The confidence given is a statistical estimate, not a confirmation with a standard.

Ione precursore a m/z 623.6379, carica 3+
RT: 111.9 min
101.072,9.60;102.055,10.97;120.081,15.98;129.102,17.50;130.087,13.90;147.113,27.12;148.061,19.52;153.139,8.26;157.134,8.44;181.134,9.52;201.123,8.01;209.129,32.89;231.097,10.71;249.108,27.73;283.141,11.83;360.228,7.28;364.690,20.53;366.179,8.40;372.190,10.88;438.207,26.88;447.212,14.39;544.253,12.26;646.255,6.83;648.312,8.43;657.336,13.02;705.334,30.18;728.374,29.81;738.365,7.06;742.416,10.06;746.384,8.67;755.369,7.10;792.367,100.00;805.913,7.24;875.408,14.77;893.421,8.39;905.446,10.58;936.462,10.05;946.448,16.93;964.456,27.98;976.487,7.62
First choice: EEFRLAM(ox)ALSGC(cam)QNVK
Confidence: 99%
Other possibilities: none close
Elemental formula: C78H129N23O26S2 | Backbone bonds with an ion: 9 of 15 | Source protein: 2-Hydroxyacid oxidase 1 (HAO1, Q9UJM8) | Residues: 338-353 | Species: Homo sapiens | Observed mass: 1867.892 Da | Order not shown by the fragments: F3-A6, C12-Q13, N14-V15
Peak labels: y1 (147.11), y3 (360.23), y5 (648.31), y6 (705.33), y7 (792.37), y8 (905.45), y9 (976.49), y14(2+) (805.91), b6 (746.38), b7 (893.42), b7(2+) (447.21), b8 (964.46), y1-H2O (129.10), y1-NH3 (130.09), b4-H2O (544.25), b5-H2O (657.34), b6-H2O (728.37), b6-H2O(2+) (364.69), b7-H2O (875.41), b7-H2O(2+) (438.21), b8-H2O (946.45), a1 (102.06), a2 (231.10), a8 (936.46), int LS (201.12), Q immonium (101.07), F immonium (120.08)

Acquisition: The biological material was derived from Homo sapiens. The sample: method: Q Exactive, LC-MS/MS. Protein digestion was performed with trypsin. Note that fragmentation was by HCD.